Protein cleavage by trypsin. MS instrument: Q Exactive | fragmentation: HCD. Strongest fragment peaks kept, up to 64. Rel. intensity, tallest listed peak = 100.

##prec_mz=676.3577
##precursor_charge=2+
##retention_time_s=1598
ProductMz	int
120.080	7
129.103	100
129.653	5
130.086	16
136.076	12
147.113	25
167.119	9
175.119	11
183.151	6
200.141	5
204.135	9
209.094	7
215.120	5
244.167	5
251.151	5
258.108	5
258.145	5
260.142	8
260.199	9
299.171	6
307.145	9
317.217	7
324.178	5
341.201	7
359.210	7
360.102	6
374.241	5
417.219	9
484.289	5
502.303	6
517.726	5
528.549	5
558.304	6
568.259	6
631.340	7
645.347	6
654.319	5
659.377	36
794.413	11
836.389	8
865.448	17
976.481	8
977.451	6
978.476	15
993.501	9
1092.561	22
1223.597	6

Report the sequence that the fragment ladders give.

The precursor has m/z 676.3577 and charge 2+, which gives a neutral mass of 1350.701 Da.

Reading the y ions from the C-terminus, with water plus a proton (19.018) as the start:
y1 147.113: +128.095 = K
y2 260.199: +113.086 = L/I
y3 374.241: +114.042 = N
y4 502.303: +128.062 = Q
y5 631.340: +129.037 = E
y6 794.413: +163.073 = Y
y7 865.448: +71.035 = A
y8 993.501: +128.053 = Q
y9 1092.561: +99.060 = V
y10 1223.597: +131.036 = M
Interval from the last y ion to the full peptide (MH+): 128.11 = K

The b series goes from the N-terminus, and its starting value is a proton (1.007):
b2 260.142: +259.135 = tentatively K + M, order unknown
b3 359.210: +99.068 = V
b5 558.304: +199.094 = tentatively A + Q, order unknown
b ion 978.476: +420.172 = a stretch of undetermined residues
Between the last b ion and the whole peptide (MH+ - H2O): 355.22 = a stretch of undetermined residues

Match = KMVQAYEQNLK, mass (calc.) = 1350.697 Da. Caveat: nothing in these steps tells L from I.

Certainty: 99%
Fragment ions: y1-H2O at 129.103, y1-NH3 at 130.086, Y immonium at 136.076, y1 at 147.113, b2 at 260.142, y2 at 260.199, int. VQA at 299.171, b3-H2O at 341.201, b3 at 359.210, y3 at 374.241, y4-H2O at 484.289, y4 at 502.303, b5 at 558.304, y5 at 631.340, y6 at 794.413, y7 at 865.448, y8-NH3 at 976.481, b8 at 978.476, y8 at 993.501, y9 at 1092.561, y10 at 1223.597